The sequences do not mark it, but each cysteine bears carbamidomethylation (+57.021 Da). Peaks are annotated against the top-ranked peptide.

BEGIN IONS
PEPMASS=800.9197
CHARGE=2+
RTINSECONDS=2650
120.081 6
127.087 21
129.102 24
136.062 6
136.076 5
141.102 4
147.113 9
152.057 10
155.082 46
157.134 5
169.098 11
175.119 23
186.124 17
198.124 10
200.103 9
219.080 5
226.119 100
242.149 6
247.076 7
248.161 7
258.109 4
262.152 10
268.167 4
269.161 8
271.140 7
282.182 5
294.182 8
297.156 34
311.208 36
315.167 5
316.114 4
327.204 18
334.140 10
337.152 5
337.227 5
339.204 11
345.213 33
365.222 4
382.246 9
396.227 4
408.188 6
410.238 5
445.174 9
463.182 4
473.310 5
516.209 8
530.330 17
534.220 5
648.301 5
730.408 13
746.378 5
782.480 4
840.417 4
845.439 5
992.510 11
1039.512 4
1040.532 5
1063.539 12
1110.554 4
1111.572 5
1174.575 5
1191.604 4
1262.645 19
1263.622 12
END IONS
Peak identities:
226.119,b3
155.082,b2
311.208,a4
297.156,internal EGK-18
345.213,y3
129.102,y1-18
127.087,a2
1262.645,y12
327.204,y3-18
186.124,internal GK
530.330,y5
730.408,y7
1063.539,y10
169.098,internal PA
992.510,y9
339.204,b4
198.124,a3
334.140,internal AFD
382.246,a5
200.103,internal AQ
147.113,y1
248.161,y2
271.140,internal AQA
120.081,immonium F
1174.575,y11-17
282.182,internal PAI
473.310,y4
845.439,y8
315.167,internal EGK
410.238,b5
463.182,internal FDAE
141.102,internal PA-28
258.109,internal AEG
1191.604,y11
316.114,internal DAE
Best hit: GPAIAQAFDAEGKPTK 99%
Modifications: none
Chemical formula: C71H113N19O23
Calculated monoisotopic mass: 1599.8257 Da
Bonds covered: 13 of 15
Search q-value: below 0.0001
Residues whose order the peaks leave open: G1-P2, A10-E11

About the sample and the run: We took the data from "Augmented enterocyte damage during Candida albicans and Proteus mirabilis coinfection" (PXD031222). Organisms in this study: Candida albicans and Proteus mirabilis HI4320. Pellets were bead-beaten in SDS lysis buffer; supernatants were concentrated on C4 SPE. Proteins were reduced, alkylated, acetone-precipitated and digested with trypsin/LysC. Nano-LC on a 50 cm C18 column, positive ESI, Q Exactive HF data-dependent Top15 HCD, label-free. Experimental condition: strain: HI4320; medium: KBM cell culture medium; treatment: none (unconditioned medium); time: 5 h. Digested with trypsin. The instrument in this experiment was Q Exactive HF.